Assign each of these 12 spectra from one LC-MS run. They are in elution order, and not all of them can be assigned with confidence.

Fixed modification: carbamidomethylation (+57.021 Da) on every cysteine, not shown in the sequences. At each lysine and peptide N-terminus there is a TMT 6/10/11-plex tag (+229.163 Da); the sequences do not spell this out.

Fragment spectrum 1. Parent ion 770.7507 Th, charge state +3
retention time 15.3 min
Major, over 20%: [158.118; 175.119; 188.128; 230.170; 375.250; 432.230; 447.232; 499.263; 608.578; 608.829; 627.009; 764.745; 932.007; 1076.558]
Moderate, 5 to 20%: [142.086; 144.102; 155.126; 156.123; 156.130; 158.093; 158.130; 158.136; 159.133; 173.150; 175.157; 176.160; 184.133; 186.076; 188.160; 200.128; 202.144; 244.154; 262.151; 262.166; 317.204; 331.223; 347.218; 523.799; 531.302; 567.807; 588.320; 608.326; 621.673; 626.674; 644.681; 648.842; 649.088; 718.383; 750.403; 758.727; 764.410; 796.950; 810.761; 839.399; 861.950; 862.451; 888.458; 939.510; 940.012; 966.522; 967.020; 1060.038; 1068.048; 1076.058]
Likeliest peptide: SDKQEEQSKDANSR at M+1 (99%)
Peak assignments: 158.093 (y1-NH3); 175.119 (y1); 230.170 (cleaved tag); 262.151 (y2); 317.204 (b1); 432.230 (b2); 447.232 (y4); 523.799 (b5++); 567.807 (y8++); 588.320 (b6++); 626.674 (y12+++); 627.009 (y12+++ M+1); 764.410 (p-H2O+++); 764.745 (p-NH3+++); 932.007 (b10++); 939.510 (y12++); 940.012 (y12++ M+1)

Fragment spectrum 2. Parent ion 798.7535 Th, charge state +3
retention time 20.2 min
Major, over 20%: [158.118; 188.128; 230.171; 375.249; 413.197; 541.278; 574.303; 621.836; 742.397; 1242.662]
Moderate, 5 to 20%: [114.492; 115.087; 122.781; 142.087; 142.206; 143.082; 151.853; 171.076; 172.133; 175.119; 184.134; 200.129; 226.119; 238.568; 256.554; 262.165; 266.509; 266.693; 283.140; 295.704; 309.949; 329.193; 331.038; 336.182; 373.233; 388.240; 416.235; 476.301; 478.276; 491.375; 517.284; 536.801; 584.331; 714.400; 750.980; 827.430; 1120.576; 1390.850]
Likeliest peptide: GETGPAGPQGAP[+15.9949]GPAGEEGKR (40%) / something unlisted (60%)
Peak assignments: 175.119 (y1); 226.119 (GPA internal); 230.171 (cleaved tag); 266.693 (y2++); 283.140 (GPQ internal); 388.240 (a2); 416.235 (b2); 517.284 (b3); 536.801 (y8++); 574.303 (b4); 621.836 (y10++); 714.400 (a6); 742.397 (b6); 1242.662 (y10)

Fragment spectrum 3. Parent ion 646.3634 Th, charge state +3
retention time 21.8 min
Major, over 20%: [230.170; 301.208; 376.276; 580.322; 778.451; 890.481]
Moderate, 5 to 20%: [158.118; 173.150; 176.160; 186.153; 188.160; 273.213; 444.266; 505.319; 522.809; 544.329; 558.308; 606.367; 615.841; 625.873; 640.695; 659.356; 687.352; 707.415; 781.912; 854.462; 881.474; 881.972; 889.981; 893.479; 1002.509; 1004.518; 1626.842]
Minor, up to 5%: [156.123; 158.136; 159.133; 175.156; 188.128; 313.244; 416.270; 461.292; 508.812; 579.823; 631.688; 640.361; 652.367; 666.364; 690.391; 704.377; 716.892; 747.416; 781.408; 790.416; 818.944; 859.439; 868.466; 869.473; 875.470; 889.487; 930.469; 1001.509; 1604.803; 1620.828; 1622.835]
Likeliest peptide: AE[+14.0157]NEKDATTEK (90%)
Mass error: -2.0 ppm
Peak assignments: 230.170 (cleaved tag); 273.213 (a1); 301.208 (b1); 376.276 (y1); 416.270 (a2); 444.266 (b2); 505.319 (y2); 522.809 (b5++); 544.329 (KDA internal); 558.308 (b3); 580.322 (b6++); 606.367 (y3); 615.841 (b7++); 625.873 (y7++); 640.361 (p-H2O+++); 640.695 (p-NH3+++); 659.356 (a4); 666.364 (b8++); 687.352 (b4); 690.391 (y8++); 707.415 (y4); 716.892 (b9++); 747.416 (y9++); 778.451 (y5); 781.408 (b10++); 781.912 (b10++ M+1); 818.944 (y10++); 875.470 (y6-H2O); 893.479 (y6)

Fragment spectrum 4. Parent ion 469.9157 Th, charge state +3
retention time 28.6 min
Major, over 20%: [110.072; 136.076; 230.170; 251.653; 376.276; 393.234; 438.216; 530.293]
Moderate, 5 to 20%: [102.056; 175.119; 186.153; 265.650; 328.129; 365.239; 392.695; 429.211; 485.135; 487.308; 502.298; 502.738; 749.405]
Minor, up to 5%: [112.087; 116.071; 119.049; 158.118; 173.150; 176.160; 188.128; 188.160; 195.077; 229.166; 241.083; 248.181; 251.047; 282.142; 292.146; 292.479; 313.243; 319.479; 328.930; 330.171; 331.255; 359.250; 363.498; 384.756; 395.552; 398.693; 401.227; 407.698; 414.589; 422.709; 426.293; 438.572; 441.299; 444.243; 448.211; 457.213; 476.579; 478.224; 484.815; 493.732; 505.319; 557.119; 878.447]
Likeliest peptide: YHED[-18.0106]FEK (85%) / something unlisted (15%)
Mass error: +1.2 ppm
Peak assignments: 102.056 (E immonium); 110.072 (H immonium); 136.076 (Y immonium); 230.170 (cleaved tag); 265.650 (b2++); 330.171 (b3++); 359.250 (y1-NH3); 365.239 (a1); 376.276 (y1); 393.234 (b1); 487.308 (y2-H2O); 502.298 (a2); 505.319 (y2); 530.293 (b2); 749.405 (y4); 878.447 (y5)

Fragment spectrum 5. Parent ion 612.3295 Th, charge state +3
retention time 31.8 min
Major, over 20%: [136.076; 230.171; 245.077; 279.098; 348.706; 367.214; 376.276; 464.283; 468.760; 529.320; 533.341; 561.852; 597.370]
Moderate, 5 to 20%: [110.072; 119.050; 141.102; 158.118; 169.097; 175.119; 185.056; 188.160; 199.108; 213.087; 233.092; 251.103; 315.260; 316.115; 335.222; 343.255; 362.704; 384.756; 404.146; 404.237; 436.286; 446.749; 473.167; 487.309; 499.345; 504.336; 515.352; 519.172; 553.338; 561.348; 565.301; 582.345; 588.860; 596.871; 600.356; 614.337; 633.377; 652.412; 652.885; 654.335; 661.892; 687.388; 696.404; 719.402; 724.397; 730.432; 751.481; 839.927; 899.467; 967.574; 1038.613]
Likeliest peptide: IADASPDEGW[+31.9898]KR (85%) / something unlisted (15%)
Mass error: +2.2 ppm
Peak assignments: 175.119 (y1); 230.171 (cleaved tag); 315.260 (a1); 343.255 (b1); 367.214 (y3-NH3++); 404.237 (y4++); 468.760 (y5++); 515.352 (y2-NH3); 529.320 (b3); 582.345 (b4-H2O); 600.356 (b4); 687.388 (b5); 899.467 (b7)

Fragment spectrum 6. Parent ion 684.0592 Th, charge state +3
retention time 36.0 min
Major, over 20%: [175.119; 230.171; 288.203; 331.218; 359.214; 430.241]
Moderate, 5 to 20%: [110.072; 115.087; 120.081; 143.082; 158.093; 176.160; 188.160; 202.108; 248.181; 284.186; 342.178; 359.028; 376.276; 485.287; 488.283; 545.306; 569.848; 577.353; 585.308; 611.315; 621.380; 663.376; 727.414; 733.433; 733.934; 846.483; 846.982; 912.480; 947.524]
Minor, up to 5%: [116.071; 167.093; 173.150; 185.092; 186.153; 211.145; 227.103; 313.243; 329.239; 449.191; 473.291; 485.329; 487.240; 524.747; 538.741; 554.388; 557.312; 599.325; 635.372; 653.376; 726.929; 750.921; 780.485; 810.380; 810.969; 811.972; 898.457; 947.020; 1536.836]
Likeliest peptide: EPEPVKPLE[+14.0157]EAPSR (45%) / EPEPVKPLEE[+14.0157]APSR (45%)
The doubt is over which residue is modified.
Peak assignments (best match): 158.093 (y1-NH3); 175.119 (y1); 230.171 (cleaved tag); 331.218 (a1); 342.178 (y3-NH3); 359.214 (b1); 430.241 (y4); 554.388 (PVK internal); 557.312 (a3); 569.848 (b6++); 585.308 (b3); 635.372 (y9++); 733.433 (y11++); 733.934 (y11++ M+1); 780.485 (PEPVK internal); 810.969 (b10++); 846.483 (b11++); 846.982 (b11++ M+1); 912.480 (y8)

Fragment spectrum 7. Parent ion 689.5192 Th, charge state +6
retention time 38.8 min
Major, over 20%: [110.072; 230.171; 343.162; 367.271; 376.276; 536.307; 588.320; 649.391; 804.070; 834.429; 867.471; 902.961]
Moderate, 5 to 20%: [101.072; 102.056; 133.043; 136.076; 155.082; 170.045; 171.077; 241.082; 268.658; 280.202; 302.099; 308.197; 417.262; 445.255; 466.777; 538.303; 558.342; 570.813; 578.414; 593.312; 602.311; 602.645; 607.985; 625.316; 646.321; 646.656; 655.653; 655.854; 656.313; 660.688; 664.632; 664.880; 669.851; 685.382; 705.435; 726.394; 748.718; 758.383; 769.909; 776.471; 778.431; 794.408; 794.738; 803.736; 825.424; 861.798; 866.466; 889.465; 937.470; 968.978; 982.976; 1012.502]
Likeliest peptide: ESEKENYLSEHCPPLHIP[+15.9949]GSMSEVQELCK at M+1 (55%) / ESEKENYLSEHCPPLHIPGSM[+15.9949]SEVQELCK at M+1 (25%) / something unlisted (20%)
The doubt is over which residue is modified.
Peak assignments (best match): 101.072 (Q immonium); 102.056 (E immonium); 110.072 (H immonium); 133.043 (C(cam) immonium); 136.076 (Y immonium); 171.077 (P[+15.9949]G internal); 230.171 (cleaved tag); 268.658 (y2++); 308.197 (PPL internal); 376.276 (y1); 445.255 (PPLH internal); 466.777 (b4++); 536.307 (y2); 558.342 (PPLHI internal); 588.320 (b6++); 602.311 (b11+++); 602.645 (b11+++ M+1); 649.391 (y3); 655.653 (b12+++); 669.851 (b7++); 726.394 (b8++); 769.909 (b9++); 778.431 (y4); 803.736 (b16+++); 804.070 (b16+++ M+1); 825.424 (b10-H2O++); 834.429 (b10++); 889.465 (y5-NH3); 902.961 (b11++); 982.976 (b12++)

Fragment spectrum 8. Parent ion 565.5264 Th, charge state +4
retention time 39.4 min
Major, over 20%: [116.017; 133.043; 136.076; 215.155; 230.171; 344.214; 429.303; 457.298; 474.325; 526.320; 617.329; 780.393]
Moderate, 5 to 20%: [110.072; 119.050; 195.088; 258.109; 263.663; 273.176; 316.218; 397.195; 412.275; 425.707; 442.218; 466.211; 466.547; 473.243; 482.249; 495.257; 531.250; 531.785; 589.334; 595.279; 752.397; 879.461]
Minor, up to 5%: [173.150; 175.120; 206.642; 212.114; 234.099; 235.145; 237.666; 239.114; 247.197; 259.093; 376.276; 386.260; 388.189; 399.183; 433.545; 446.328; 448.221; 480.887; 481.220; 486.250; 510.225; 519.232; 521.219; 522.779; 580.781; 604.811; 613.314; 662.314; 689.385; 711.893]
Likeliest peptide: NICYVITHGDAKDQE with a calcium ion in place of two protons (+37.947 Da) (unlocalised) (40%) / something unlisted (60%)
Peak assignments: 110.072 (H immonium); 133.043 (C(cam) immonium); 136.076 (Y immonium); 195.088 (HG internal); 230.171 (cleaved tag); 239.114 (TH internal); 258.109 (y2-H2O); 259.093 (y2-NH3); 316.218 (a1); 344.214 (b1); 429.303 (a2); 457.298 (b2); 589.334 (a3); 617.329 (b3); 752.397 (a4); 780.393 (b4); 879.461 (b5)

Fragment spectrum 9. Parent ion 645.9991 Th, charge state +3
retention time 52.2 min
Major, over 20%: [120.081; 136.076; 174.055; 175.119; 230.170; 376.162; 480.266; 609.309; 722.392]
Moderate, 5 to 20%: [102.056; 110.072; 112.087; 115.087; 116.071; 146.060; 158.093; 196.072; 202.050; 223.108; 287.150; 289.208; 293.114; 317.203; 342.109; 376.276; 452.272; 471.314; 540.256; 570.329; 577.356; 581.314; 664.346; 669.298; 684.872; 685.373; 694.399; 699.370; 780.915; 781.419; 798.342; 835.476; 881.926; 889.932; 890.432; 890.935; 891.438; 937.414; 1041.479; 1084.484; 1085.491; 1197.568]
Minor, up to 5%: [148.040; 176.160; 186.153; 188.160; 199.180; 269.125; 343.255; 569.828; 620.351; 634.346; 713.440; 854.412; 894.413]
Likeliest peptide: SYEIIFREEFW[+31.9898]R (90%)
Mass error: +1.3 ppm
Peak assignments: 102.056 (E immonium); 112.087 (R-NH3 immonium); 120.081 (F immonium); 136.076 (Y immonium); 158.093 (y1-NH3); 175.119 (y1); 230.170 (cleaved tag); 289.208 (a1); 293.114 (YE internal); 317.203 (b1); 376.162 (y2-NH3); 452.272 (a2); 480.266 (b2); 540.256 (y3); 569.828 (b7++); 581.314 (a3); 609.309 (b3); 634.346 (b8++); 664.346 (y9++); 669.298 (y4); 694.399 (a4); 722.392 (b4); 798.342 (y5); 835.476 (b5); 937.414 (y6-NH3); 1084.484 (y7-NH3); 1085.491 (y7-NH3 M+1); 1197.568 (y8-NH3)

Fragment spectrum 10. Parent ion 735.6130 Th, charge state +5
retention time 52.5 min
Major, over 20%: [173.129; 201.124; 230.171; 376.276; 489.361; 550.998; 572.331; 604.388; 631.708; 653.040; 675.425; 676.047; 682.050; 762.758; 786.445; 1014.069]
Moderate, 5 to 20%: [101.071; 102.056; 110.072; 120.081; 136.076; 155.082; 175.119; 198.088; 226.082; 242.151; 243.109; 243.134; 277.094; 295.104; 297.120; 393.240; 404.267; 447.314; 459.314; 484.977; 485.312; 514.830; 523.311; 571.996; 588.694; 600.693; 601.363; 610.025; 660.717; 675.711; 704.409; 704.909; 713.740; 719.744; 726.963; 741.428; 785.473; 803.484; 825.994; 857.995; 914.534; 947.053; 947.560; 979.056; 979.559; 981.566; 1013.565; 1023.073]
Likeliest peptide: KKHELEM[+15.9949]DLESLEAANQSLQADLK at M+1 (95%)
Peak assignments: 101.071 (Q immonium); 102.056 (E immonium); 110.072 (H immonium); 173.129 (SL-CO internal); 201.124 (SL internal); 230.171 (cleaved tag); 242.151 (LQ internal); 243.109 (NQ internal); 243.134 (EL internal); 376.276 (y1); 393.240 (y5-H2O++); 404.267 (b4+++); 484.977 (b6+++); 485.312 (b6+++ M+1); 489.361 (y2); 572.331 (b8+++); 604.388 (y3); 610.025 (b9+++); 653.040 (b10+++); 675.425 (y4); 682.050 (b11+++); 719.744 (b12+++); 726.963 (b6++); 762.758 (b13+++); 785.473 (y5-H2O); 786.445 (b14+++); 803.484 (y5); 857.995 (b8++); 914.534 (b9++); 979.056 (b10++); 979.559 (b10++ M+1); 1013.565 (b11-H2O++); 1014.069 (b11-NH3++)

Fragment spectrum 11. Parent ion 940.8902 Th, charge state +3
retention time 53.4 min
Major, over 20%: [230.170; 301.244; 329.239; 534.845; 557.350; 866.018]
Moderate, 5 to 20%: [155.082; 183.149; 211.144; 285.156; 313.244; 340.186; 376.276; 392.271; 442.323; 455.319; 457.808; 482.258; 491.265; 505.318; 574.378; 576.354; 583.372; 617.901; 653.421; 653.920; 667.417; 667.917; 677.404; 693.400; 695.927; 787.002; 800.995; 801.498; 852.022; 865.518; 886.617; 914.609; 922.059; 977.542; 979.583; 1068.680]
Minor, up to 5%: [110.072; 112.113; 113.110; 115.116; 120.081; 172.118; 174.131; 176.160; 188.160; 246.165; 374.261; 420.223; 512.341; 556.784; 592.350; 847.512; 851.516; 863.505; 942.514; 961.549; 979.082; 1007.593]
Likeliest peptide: DLVKPGDENLREM[+15.9949]NKK at M+2 (25%) / something unlisted (75%)
Peak assignments: 230.170 (cleaved tag); 376.276 (y1); 457.808 (b4++); 512.341 (KPG internal); 534.845 (b6++); 557.350 (b3); 886.617 (a4); 914.609 (b4); 1068.680 (b6)

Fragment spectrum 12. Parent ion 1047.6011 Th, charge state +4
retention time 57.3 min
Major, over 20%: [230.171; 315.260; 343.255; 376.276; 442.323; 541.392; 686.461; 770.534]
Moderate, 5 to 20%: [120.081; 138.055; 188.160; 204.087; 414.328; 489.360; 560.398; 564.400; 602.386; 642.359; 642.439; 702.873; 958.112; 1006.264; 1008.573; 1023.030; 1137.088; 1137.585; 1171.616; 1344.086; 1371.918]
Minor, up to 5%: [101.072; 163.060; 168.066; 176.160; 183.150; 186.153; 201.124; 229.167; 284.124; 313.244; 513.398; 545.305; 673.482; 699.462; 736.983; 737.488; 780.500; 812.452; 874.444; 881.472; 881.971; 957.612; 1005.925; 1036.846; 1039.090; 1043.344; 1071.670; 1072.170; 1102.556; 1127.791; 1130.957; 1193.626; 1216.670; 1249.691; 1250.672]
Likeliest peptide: IVVTGNNEDISFSRPADLDLIQSTPFKPLALK at M+1 (99%)
Peak assignments: 101.072 (Q immonium); 120.081 (F immonium); 201.124 (VT internal); 230.171 (cleaved tag); 284.124 (PAD internal); 315.260 (a1); 343.255 (b1); 376.276 (y1); 414.328 (a2); 442.323 (b2); 489.360 (y2); 513.398 (a3); 541.392 (b3); 560.398 (y3); 564.400 (y6++); 602.386 (PFK internal); 642.439 (b4); 673.482 (y4); 686.461 (y8++); 699.462 (b5); 736.983 (y9++); 737.488 (y9++ M+1); 770.534 (y5); 780.500 (y10++); 881.472 (b14++); 881.971 (b14++ M+1); 957.612 (y13++); 958.112 (y13++ M+1); 1005.925 (y23+++); 1006.264 (y23+++ M+1); 1023.030 (b17++); 1071.670 (y15++); 1072.170 (y15++ M+1); 1127.791 (y6); 1137.088 (b19++); 1137.585 (b19++ M+1); 1171.616 (b9); 1193.626 (b20++); 1371.918 (y8)

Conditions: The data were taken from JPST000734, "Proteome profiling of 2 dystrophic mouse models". Sample species: Mus musculus. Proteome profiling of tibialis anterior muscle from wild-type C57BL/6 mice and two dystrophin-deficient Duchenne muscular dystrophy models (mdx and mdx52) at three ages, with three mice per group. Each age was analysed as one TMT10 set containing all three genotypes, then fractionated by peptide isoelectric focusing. Recorded for this sample: strain: C57BL/6 background; material: tibialis anterior muscle; health: mixed: healthy and Duchenne muscular dystrophy models; time: 16 weeks of age; multiplexed genotypes: wild type, mdx, mdx52 (3 mice each); fraction: IEF fraction 65. The enzyme used for digestion was trypsin. Fragment spectra were generated by HCD and measured on Q Exactive.